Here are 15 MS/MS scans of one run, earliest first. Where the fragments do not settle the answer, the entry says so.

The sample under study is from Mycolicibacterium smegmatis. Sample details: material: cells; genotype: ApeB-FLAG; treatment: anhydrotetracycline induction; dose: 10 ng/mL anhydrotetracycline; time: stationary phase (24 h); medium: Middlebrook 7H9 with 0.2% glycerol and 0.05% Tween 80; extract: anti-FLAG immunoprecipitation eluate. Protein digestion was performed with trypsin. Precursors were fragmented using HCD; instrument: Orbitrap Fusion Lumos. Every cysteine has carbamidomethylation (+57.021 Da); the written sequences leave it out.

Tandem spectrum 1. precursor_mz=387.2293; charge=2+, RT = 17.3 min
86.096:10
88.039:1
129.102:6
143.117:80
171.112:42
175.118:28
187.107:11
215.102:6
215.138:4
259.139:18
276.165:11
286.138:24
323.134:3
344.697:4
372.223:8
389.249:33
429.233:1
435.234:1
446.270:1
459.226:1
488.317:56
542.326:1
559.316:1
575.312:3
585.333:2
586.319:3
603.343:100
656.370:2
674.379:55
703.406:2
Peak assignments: 175.118 (y1 +R), 276.165 (y2 +T), 389.249 (y3 +I), 488.317 (y4 +V), 603.343 (y5 +D), 674.379 (y6 +A), 171.112 (b2 +VA), 286.138 (b3 +D), 259.139 (y2-NH3), 372.223 (y3-NH3), 585.333 (y5-H2O), 586.319 (y5-NH3), 656.370 (y6-H2O), 143.117 (a2), 187.107 (int DV-CO), 215.102 (int DV), 215.138 (int IT), 429.233 (int DVIT), 86.096 (immonium L/I), 88.039 (immonium D)
Top candidate: VADVITR - confident, 99%
Mass error: -0.3 ppm
Cleavages seen: 6 of 6

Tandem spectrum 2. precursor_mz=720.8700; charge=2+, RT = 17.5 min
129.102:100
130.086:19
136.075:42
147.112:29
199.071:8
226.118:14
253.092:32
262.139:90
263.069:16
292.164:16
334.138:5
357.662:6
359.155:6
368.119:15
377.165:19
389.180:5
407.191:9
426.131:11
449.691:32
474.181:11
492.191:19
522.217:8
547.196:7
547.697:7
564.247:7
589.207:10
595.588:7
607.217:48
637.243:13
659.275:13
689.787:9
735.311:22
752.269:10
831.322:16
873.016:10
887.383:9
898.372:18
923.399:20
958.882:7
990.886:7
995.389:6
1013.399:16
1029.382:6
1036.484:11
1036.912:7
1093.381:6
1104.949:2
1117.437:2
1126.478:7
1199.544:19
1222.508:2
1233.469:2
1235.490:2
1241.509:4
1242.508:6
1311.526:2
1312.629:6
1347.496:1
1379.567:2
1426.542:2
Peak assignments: 923.399 (y8), 1036.484 (y9 +I), 1199.544 (y10 +Y), 1312.629 (y11 +L), 136.075 (immonium Y)
Top candidate: KLYIEESTTNSR - probable, 90%
Mass error: -0.1 ppm
Cleavages seen: 4 of 11

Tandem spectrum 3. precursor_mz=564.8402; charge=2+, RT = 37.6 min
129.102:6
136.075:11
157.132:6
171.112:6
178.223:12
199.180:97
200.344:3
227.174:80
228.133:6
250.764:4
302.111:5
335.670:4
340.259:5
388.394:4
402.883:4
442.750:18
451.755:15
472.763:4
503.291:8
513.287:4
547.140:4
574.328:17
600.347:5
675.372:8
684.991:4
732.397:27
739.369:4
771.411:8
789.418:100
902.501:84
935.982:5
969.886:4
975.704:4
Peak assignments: 503.291 (y4), 574.328 (y5 +A), 675.372 (y6 +T), 732.397 (y7 +G), 789.418 (y8 +G), 902.501 (y9 +L), 451.755 (y9^2), 227.174 (b2 +LL), 340.259 (b3 +L), 771.411 (y8-H2O), 442.750 (y9-H2O^2), 199.180 (a2), 171.112 (int LG), 228.133 (int NL)
Top candidate: LLLGGTANLTR - confident, 99%
Mass error: -0.4 ppm
Cleavages seen: 6 of 10

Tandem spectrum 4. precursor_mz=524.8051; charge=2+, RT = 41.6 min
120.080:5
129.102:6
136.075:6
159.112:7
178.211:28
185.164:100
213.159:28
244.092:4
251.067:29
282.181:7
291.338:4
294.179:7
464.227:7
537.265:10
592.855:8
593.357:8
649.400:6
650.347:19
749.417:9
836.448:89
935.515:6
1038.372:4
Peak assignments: 294.179 (y2 +FK), 537.265 (y4 +NE), 650.347 (y5 +I), 749.417 (y6 +V), 836.448 (y7 +S), 935.515 (y8 +V), 213.159 (b2 +LV), 129.102 (y1-H2O), 282.181 (b3-H2O), 185.164 (a2), 244.092 (int NE), 120.080 (immonium F)
Top candidate: LVSVINEFK - confident, 99%
Mass error: -0.8 ppm
Cleavages seen: 6 of 8

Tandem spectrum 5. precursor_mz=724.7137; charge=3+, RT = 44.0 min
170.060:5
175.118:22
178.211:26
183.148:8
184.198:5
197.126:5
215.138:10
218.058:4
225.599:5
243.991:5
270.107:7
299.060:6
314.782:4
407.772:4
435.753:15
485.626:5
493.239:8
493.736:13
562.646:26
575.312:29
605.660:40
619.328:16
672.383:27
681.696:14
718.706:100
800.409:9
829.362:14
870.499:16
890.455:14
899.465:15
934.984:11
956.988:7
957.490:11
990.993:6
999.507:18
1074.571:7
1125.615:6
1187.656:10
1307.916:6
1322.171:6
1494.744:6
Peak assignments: 175.118 (y1 +R), 575.312 (y5), 890.455 (y8 +TVD), 1074.571 (y10 +AL), 1187.656 (y11 +L), 672.383 (y12^2 +R), 605.660 (y16^3), 681.696 (y18^3 +ID), 829.362 (b7), 493.239 (b8^2 +R), 899.465 (b16^2), 934.984 (b17^2 +A), 999.507 (b18^2 +E), 956.988 (y17-NH3^2), 990.993 (b18-NH3^2), 215.138 (a2), 718.706 (precursor-H2O^3), 957.490 (y17-NH3^2 13C)
Top candidate: EIDEARDRLALTVDSLAER - probable, 90%
Mass error: +0.5 ppm
Cleavages seen: 10 of 18

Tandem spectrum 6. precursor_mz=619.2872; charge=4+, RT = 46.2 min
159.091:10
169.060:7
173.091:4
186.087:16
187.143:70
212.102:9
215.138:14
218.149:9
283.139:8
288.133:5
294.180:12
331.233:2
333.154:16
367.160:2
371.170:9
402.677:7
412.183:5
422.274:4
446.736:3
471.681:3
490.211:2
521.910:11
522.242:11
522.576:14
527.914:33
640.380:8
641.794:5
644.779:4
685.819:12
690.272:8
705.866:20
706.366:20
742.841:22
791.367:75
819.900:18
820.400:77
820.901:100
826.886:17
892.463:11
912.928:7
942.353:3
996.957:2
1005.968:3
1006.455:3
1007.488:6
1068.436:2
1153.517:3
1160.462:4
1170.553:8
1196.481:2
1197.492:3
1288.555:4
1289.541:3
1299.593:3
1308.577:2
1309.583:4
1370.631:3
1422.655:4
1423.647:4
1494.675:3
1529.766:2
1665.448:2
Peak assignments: 294.180 (y2 +FK), 422.274 (y3 +K), 640.380 (y5 +FA), 892.463 (y7 +HD), 446.736 (y7^2), 1007.488 (y8 +D), 1170.553 (y9 +Y), 1299.593 (y10 +E), 1370.631 (y11 +A), 685.819 (y11^2), 742.841 (y12^2 +N), 791.367 (y13^2 +P), 527.914 (y13^3), 826.886 (y14^2 +A), 912.928 (y16^2 +TA), 1005.968 (y17^2 +W), 186.087 (b2 +AN), 333.154 (b3 +F), 1153.517 (y9-NH3), 641.794 (y10-NH3^2), 996.957 (y17-H2O^2), 169.060 (b2-NH3), 283.139 (int APN), 412.183 (int PNAE), 490.211 (int MWTA), 690.272 (int PNAEYD), 159.091 (immonium W)
Top candidate: ANFMWTAAPNAEYDHDFAKFK - confident, 99%
Mass error: +1.4 ppm
Cleavages seen: 15 of 20

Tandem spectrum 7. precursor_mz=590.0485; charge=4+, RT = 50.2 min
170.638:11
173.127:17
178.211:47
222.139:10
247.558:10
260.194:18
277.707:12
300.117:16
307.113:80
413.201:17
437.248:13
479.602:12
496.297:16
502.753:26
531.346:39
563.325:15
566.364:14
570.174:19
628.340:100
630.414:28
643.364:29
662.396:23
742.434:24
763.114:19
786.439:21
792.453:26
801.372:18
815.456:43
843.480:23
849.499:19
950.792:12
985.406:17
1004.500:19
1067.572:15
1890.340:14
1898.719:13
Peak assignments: 496.297 (y4), 643.364 (y5 +F), 742.434 (y6 +V), 843.480 (y7 +T), 628.340 (y11^2), 437.248 (b4), 801.372 (b7 +CGF), 985.406 (b9-H2O), 300.117 (int PSD), 413.201 (int PSDL)
Top candidate: IVHSCGFDSVPSDLTVFALHR - probable, 90%
Mass error: +0.6 ppm
Cleavages seen: 7 of 20
Probable second peptide in the scan: AAGIHLVLATQRPSVDVVTGLIK/4 at m/z 590.35, with 260.194 (y2), 531.346 (y5), 563.325 (b6), 630.414 (y6), 662.396 (b7)

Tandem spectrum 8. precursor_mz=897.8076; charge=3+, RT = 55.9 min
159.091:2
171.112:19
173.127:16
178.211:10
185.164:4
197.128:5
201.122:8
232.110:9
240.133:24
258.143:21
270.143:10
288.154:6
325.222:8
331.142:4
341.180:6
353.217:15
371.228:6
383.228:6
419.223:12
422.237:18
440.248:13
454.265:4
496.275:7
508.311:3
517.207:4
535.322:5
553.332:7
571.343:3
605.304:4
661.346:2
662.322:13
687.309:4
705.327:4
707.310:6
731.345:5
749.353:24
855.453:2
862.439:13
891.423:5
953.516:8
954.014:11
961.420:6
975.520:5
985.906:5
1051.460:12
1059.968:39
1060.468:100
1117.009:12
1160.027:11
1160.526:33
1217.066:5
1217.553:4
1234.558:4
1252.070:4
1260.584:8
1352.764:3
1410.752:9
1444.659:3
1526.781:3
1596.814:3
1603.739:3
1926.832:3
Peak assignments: 661.346 (y6), 1410.752 (y13), 1596.814 (y15 +AD), 855.453 (y16^2 +I), 953.516 (y18^2 +PV), 331.142 (b3 +CVA), 517.207 (b5 +GE), 687.309 (b7 +IG), 258.143 (y5-NH3^2), 232.110 (a2), 954.014 (y18^2 13C)
Top candidate: CVAGEIGVPVIADPTISTHIESLANK - probable, 90%
Mass error: +2.2 ppm
Cleavages seen: 8 of 25

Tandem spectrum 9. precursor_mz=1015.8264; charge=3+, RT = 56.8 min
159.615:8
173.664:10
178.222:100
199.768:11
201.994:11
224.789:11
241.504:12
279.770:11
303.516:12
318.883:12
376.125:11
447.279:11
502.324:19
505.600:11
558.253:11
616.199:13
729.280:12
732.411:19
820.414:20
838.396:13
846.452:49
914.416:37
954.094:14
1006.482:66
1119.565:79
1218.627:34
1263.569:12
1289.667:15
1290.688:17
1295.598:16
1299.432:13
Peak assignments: 502.324 (y4), 732.411 (y6 +TE), 846.452 (y8 +GG), 1006.482 (y9 +C), 1119.565 (y10 +L), 1218.627 (y11 +V), 1289.667 (y12 +A), 1295.598 (b11), 914.416 (b16^2), 1263.569 (b23-H2O^2), 376.125 (int CGGT)
Top candidate: TTFKEETETDLFGEQAVLCGGTEELIK - probable, 90%
Mass error: +1.2 ppm
Cleavages seen: 8 of 26

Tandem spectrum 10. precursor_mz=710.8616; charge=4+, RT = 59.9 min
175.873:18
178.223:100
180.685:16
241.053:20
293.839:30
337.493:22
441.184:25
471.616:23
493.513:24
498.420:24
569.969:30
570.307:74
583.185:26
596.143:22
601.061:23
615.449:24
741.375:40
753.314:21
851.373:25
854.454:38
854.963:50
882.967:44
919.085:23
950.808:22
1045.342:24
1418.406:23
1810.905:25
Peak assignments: 741.375 (y6), 854.454 (y7 +L), 569.969 (y16^3), 882.967 (y17^2 +G)
Top candidate: GNLEFEVSEAGPSDGATVILLHGFPQR - possible, 60%

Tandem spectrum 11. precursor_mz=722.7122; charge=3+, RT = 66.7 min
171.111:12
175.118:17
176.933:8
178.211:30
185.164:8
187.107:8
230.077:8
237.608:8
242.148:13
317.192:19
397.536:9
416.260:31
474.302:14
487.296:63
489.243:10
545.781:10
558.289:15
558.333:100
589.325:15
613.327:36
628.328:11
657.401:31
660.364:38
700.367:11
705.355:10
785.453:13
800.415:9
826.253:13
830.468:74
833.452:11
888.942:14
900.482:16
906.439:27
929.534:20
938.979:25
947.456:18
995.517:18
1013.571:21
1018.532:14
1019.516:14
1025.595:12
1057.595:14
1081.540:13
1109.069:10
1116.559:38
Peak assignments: 175.118 (y1 +R), 474.302 (y4 +VLS), 589.325 (y5 +D), 660.364 (y6 +A), 830.468 (y8 +GI), 929.534 (y9 +V), 1057.595 (y10 +Q), 171.111 (b2 +AV), 242.148 (int LGA)
Top candidate: AVSGELGANFYQVGIADVLSR - probable, 90%
Mass error: +1.4 ppm
Cleavages seen: 8 of 20
Probable second peptide in the scan: GGDLGGLHAGALASAADVDKVIDGAVAAVAAR/4 at m/z 722.89, with 230.077 (b3), 317.192 (y3), 416.260 (y4), 487.296 (y5), 558.333 (y6), 657.401 (y7), 785.453 (y9), 900.482 (y10), 906.439 (b11), 1013.571 (y11), 1019.516 (b12)

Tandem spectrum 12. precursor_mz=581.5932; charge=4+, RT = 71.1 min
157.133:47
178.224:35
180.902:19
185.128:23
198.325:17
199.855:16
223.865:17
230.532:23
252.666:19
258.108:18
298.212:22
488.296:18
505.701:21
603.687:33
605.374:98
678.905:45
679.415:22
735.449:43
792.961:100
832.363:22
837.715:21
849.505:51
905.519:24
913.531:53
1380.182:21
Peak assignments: 605.374 (y10^2), 678.905 (y11^2 +F), 735.449 (y12^2 +L), 792.961 (y13^2 +D), 849.505 (y14^2 +L), 913.531 (y15^2 +Q), 185.128 (b2 +AL), 298.212 (b3 +I), 157.133 (a2), 258.108 (int EQ)
Top candidate: ALIAEQLDLFPALKELLNRR - probable, 90%
Mass error: +0.6 ppm
Cleavages seen: 8 of 19

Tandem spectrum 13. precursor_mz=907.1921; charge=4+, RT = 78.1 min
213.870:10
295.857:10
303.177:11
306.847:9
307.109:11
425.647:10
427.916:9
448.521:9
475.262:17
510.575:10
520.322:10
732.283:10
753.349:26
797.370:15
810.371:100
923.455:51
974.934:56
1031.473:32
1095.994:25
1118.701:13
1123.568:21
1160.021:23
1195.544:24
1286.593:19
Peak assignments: 303.177 (y3 +GAR), 475.262 (y5 +TA), 753.349 (y7 +YD), 810.371 (y8 +G), 923.455 (y9 +I), 1123.568 (y11 +SI), 974.934 (b17^2), 1031.473 (b18^2 +L), 1095.994 (b19^2 +E), 1160.021 (b20^2 +Q), 1195.544 (b21^2 +A), 797.370 (b21^3), 1286.593 (b23-H2O^2)
Top candidate: DGQTPHFTTDLTRYDAELEQALSIIGYDTAGAR - probable, 90%
Mass error: +1.7 ppm
Cleavages seen: 11 of 32

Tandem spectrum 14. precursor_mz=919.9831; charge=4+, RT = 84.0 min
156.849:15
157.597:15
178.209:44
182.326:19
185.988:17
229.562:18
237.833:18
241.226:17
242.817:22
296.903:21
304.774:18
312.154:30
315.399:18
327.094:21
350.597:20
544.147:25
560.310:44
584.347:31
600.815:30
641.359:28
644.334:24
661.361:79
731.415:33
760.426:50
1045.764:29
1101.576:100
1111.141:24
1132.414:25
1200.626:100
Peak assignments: 560.310 (y5), 661.361 (y6 +T), 760.426 (y7 +V), 1200.626 (y12), 600.815 (y12^2), 644.334 (y13^2 +S), 584.347 (b5), 731.415 (b6 +F), 1101.576 (b10), 312.154 (int PVD)
Top candidate: RLNSLFQGGQPVDVAELIAYFASPASNAVTGNTIR - possible, 60%

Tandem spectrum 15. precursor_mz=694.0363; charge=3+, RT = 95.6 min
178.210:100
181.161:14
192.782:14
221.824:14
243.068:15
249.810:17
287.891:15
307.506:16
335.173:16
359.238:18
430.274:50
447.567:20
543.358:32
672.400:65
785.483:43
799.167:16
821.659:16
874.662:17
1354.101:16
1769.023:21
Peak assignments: 359.238 (y3 +AIR), 430.274 (y4 +A), 543.358 (y5 +L), 672.400 (y6 +E), 785.483 (y7 +L)
Top candidate: SLIQSDIFDEFLELAAIR - probable, 90%
Mass error: -0.8 ppm
Cleavages seen: 5 of 17